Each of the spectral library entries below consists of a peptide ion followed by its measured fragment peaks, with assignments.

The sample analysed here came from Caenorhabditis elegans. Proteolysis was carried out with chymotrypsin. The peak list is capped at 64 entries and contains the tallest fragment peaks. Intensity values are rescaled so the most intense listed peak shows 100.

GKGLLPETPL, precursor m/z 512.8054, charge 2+
mz:120.081 intensity:1.0
mz:129.102 intensity:8.8
mz:132.102 intensity:1.3 assignment:y1
mz:143.118 intensity:1.1 assignment:internal GL-CO
mz:169.098 intensity:1.3 assignment:b2-NH3
mz:171.113 intensity:3.2 assignment:internal GL
mz:181.097 intensity:1.1 assignment:internal TP-H2O
mz:183.149 intensity:2.5
mz:186.124 intensity:5.7 assignment:b2
mz:197.165 intensity:1.1
mz:199.108 intensity:5.3 assignment:internal TP
mz:211.145 intensity:1.2 assignment:y2-H2O
mz:225.135 intensity:1.6 assignment:b3-H2O
mz:227.103 intensity:10.9 assignment:internal PE
mz:229.155 intensity:100.0 assignment:y2
mz:243.146 intensity:1.2 assignment:b3
mz:283.687 intensity:1.0 assignment:b6(2+)
mz:284.125 intensity:2.4
mz:284.197 intensity:3.5 assignment:internal GLL
mz:287.171 intensity:1.4
mz:299.208 intensity:1.9 assignment:internal KGL
mz:301.151 intensity:2.0
mz:310.140 intensity:4.1 assignment:internal PET-H2O
mz:312.192 intensity:3.3 assignment:y3-H2O
mz:327.203 intensity:3.8
mz:328.151 intensity:16.2 assignment:internal PET
mz:328.235 intensity:3.5 assignment:a4
mz:330.203 intensity:9.1 assignment:y3
mz:338.219 intensity:1.6 assignment:b4-H2O
mz:356.230 intensity:5.7 assignment:b4
mz:367.271 intensity:1.7
mz:406.282 intensity:1.2
mz:412.292 intensity:4.8 assignment:internal KGLL
mz:422.276 intensity:1.3
mz:423.225 intensity:1.5
mz:434.276 intensity:3.4
mz:440.287 intensity:4.6
mz:441.235 intensity:1.7 assignment:y4-H2O
mz:441.319 intensity:9.3 assignment:a5
mz:451.303 intensity:1.6 assignment:b5-H2O
mz:457.277 intensity:1.3
mz:469.314 intensity:15.8 assignment:b5
mz:495.257 intensity:1.5
mz:538.288 intensity:5.1 assignment:y5-H2O
mz:542.367 intensity:1.0
mz:552.279 intensity:1.1
mz:552.351 intensity:1.2
mz:556.298 intensity:6.0 assignment:y5
mz:566.366 intensity:1.7 assignment:b6
mz:570.289 intensity:1.7
mz:570.361 intensity:2.5
mz:611.343 intensity:1.0
mz:626.351 intensity:1.0
mz:655.377 intensity:2.5
mz:665.363 intensity:2.2
mz:667.414 intensity:2.0 assignment:a7
mz:683.372 intensity:4.4
mz:695.409 intensity:5.5 assignment:b7
mz:750.451 intensity:1.6
mz:752.432 intensity:1.7
mz:767.429 intensity:1.2
mz:768.460 intensity:5.5 assignment:a8
mz:778.445 intensity:6.6 assignment:b8-H2O
mz:796.457 intensity:11.8 assignment:b8
How sure: almost certain, 99%